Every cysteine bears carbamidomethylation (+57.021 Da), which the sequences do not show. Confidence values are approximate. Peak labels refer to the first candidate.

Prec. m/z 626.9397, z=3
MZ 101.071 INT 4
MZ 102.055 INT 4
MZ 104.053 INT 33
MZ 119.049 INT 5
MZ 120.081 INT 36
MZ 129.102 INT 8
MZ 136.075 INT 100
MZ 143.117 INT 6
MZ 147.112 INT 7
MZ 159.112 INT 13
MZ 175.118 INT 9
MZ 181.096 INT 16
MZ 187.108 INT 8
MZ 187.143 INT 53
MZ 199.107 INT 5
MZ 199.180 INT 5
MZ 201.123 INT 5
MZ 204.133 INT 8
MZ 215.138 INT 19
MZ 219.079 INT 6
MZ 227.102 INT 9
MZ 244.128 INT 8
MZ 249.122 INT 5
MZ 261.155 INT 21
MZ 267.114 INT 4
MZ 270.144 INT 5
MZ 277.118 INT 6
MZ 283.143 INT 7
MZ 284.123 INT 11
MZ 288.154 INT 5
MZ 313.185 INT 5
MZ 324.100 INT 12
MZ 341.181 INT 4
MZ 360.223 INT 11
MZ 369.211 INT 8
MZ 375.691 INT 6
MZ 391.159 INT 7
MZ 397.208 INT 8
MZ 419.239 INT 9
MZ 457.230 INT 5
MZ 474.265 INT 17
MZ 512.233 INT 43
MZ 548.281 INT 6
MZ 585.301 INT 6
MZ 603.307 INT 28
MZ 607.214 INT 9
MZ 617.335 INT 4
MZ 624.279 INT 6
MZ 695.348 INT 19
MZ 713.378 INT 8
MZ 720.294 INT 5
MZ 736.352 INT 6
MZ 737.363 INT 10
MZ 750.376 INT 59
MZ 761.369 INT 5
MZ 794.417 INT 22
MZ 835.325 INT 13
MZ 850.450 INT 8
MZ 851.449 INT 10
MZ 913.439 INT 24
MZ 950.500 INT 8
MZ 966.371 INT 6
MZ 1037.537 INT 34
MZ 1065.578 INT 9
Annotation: 102.055 is immonium E, 104.053 is immonium M, 120.081 is immonium F, 129.102 is y1-18, 136.075 is immonium Y, 147.112 is y1, 187.108 is y2-17, 199.107 is int. PE-28, 204.133 is y2, 227.102 is int. PE, 244.128 is y3-17, 249.122 is int. FE-28, 261.155 is y3, 277.118 is int. FE, 284.123 is int. PEG, 324.100 is b2, 360.223 is y4, 375.691 is y7^2+, 391.159 is int. FEN, 397.208 is int. PEGI, 474.265 is y5, 512.233 is int. PEGID, 585.301 is y6-18, 603.307 is y6, 607.214 is b5, 720.294 is b6, 750.376 is y7, 835.325 is b7, 913.439 is y8, 966.371 is b8
Putative peptide: YCPEGIDMYFENVGGK (near certain, 99%)
Modified residues: only the fixed ones
Chemical formula: C83H119N19O27S2
Precursor error: +0.5 ppm
Bonds covered: 12 of 15
Stretches of unproven order: Y1-C2, P3-G5
Apparently also in the isolation window: TLSGVVFEPFR/2 at m/z 626.34, with 175.118 is y1, 215.138 is b2, 419.239 is y3, 548.281 is y4, 695.348 is y5, 794.417 is y6, 950.500 is y8, 1037.537 is y9

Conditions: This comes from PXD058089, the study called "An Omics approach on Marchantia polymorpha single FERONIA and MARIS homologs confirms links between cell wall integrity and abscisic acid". The biological source of the sample is Marchantia polymorpha. Sample conditions: run type: fraction series; material: thallus with rhizoids; pooled conditions: Tak-1, Tak-2, Mpfer-1, Mpmri-1; extract: strong cation exchange fractionation; fraction: SCX fraction 7. The sample was digested using trypsin. Acquired on Q Exactive Plus with HCD.